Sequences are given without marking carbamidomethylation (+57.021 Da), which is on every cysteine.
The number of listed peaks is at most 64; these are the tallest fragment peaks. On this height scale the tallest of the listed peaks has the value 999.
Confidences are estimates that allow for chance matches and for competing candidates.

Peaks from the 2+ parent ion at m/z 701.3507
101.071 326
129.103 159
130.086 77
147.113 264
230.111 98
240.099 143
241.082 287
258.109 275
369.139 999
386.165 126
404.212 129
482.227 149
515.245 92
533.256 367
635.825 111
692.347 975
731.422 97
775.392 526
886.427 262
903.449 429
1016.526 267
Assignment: QEQLQK(+114.04)EQEK, probability 99%
PTMs: a diglycine remnant of ubiquitin on K6 | Monoisotopic mass: 1400.6896 Da | Explained intensity: 97% | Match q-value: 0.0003 | Order not fixed by the main ion series: Q1-E2, Q8-E9
Annotation: 101.071: a1 | 129.103: y1-H2O | 130.086: y1-NH3 | 147.113: y1 | 230.111: a2 | 240.099: b2-H2O | 241.082: b2-NH3 | 258.109: b2 | 369.139: b3-NH3 | 386.165: b3 | 404.212: y3 | 482.227: b4-NH3 | 515.245: y4-H2O | 533.256: y4 | 692.347: precursor-H2O(2+) | 775.392: y5 | 886.427: y6-NH3 | 903.449: y6 | 1016.526: y7

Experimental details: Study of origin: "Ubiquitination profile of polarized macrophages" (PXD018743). Species: Mus musculus. Proteolysis was carried out with trypsin. Spectra from Q Exactive, fragmentation method HCD.